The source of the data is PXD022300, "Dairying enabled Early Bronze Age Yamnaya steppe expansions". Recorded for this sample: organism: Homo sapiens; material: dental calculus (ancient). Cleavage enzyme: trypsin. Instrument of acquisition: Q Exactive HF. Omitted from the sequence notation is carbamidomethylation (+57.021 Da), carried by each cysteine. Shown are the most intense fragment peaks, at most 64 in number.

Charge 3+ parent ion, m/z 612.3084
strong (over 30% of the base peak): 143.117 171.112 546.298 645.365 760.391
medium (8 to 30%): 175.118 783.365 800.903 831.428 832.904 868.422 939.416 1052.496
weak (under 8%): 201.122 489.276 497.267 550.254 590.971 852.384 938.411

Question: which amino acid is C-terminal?
Arginine, symbol R.

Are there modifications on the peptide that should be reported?
Yes, the peptide is modified: deamidation on N6 and oxidation on M10.

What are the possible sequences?
#1 VAVTRN[Deamidated]GGTM[Oxidation]ADVGSVQR, probability 90%

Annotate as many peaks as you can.
ion	m/z
y(5)	546.30
b(2)	171.11
y(6)	645.37
a(2)	143.12
y(7)	760.39
y(8)	831.43
y(1)	175.12
y(16)^2	832.90
y(17)^2	868.42
y(16)-64^2	800.90
y(15)^2	783.37
y(4)	489.28
internal VT	201.12
precursor-64^3	590.97